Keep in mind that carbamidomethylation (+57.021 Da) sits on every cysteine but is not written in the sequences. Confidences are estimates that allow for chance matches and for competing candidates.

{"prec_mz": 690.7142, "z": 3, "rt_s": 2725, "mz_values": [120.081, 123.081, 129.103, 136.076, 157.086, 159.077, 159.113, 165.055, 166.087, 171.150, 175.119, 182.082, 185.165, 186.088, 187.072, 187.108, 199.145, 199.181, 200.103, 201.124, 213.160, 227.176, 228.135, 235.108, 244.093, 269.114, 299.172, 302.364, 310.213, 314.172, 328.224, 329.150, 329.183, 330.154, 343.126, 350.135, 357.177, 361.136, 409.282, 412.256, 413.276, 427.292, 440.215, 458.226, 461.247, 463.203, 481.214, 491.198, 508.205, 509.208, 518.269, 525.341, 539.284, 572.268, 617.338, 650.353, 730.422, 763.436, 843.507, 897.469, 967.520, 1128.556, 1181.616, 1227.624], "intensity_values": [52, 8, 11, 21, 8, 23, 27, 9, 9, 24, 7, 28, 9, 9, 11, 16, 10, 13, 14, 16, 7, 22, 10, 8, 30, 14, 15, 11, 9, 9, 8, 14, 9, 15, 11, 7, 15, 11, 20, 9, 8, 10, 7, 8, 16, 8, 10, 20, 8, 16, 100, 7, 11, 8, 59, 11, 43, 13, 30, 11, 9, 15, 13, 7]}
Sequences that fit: {"DAGLTVSQINEVILVGGQTR": 0.99}
Modified residues: none; Molecular formula: C88H152N26O31; Calculated monoisotopic mass: 2069.1117 Da; Explained intensity: 38%; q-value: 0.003; Neutral mass: 2069.121 Da; Order not shown by the fragments: D1-A2, V6-E11, G17-T19
Assigned peaks:
ion	m/z
y1 +R	175.119
y4 +GQT	461.247
y5 +G	518.269
y6 +V	617.338
y7 +L	730.422
y8 +I	843.507
b2 +DA	187.072
b3 +G	244.093
b4 +L	357.177
b5 +T	458.226
b11	1128.556
b12 +V	1227.624
b5-H2O	440.215
b6-H2O	539.284
a2	159.077
a4	329.183

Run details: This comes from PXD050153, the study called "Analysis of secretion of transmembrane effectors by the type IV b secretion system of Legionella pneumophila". Biological source: Legionella pneumophila. Protease: trypsin. Acquired on Q Exactive with HCD.